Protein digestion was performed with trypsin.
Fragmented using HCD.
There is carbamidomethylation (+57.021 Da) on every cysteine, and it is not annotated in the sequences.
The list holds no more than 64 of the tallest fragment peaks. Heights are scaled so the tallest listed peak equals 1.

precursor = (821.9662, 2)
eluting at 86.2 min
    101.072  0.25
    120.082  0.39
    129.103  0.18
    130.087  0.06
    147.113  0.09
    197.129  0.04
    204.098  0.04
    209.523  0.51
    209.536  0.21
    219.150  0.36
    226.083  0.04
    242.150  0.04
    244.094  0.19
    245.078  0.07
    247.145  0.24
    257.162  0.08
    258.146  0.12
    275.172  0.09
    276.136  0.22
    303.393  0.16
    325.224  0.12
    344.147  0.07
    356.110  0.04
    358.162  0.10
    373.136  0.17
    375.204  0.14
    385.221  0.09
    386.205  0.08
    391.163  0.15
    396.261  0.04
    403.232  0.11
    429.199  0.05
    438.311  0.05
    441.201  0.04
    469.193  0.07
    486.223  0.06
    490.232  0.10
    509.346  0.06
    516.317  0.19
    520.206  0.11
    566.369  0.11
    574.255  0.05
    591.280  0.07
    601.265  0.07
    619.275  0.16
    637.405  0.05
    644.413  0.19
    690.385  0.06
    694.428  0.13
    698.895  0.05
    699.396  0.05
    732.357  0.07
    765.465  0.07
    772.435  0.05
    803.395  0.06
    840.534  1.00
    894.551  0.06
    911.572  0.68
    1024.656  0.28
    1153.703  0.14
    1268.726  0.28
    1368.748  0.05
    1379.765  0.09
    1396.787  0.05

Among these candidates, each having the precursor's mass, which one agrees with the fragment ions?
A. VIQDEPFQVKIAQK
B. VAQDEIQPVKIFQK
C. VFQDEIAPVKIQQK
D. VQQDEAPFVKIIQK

C. Matched b and y fragment ions: 4 for A, 4 for B, 20 for C and 4 for D.

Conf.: 99%
Peaks accounted for:
y7+	840.534
y8+	911.572
F immonium	120.082
a2+	219.150
y9+	1024.656
y11+	1268.726
Q immonium	101.072
b2+	247.145
FQ internal	276.136
y4+	516.317
QD internal	244.094
y5+	644.413
y1-H2O+	129.103
QDE internal	373.136
b5+	619.275
FQD internal	391.163
y10+	1153.703
b3+	375.204
PVKIQQ internal	694.428
PVK internal	325.224
y2-NH3+	258.146
FQDE internal	520.206
y3+	403.232
PVKIQ internal	566.369
DEI internal	358.162
b4+	490.232
y2+	275.172
y3-H2O+	385.221
y12-NH3+	1379.765
y1+	147.113
y3-NH3+	386.205
y2-H2O+	257.162
a5+	591.280
DE internal	245.078
b6+	732.357
b5-H2O+	601.265
y1-NH3+	130.087
y12-NH3++	690.385
y8-NH3+	894.551
b7+	803.395
QDEI internal	486.223
b12+	1368.748
y12++ isotope	699.396
y13++	772.435
y12+	1396.787
PVKI internal	438.311
y12++	698.895
DEIA internal	429.199
PV internal	197.129
APVK internal	396.261
IQ internal	242.150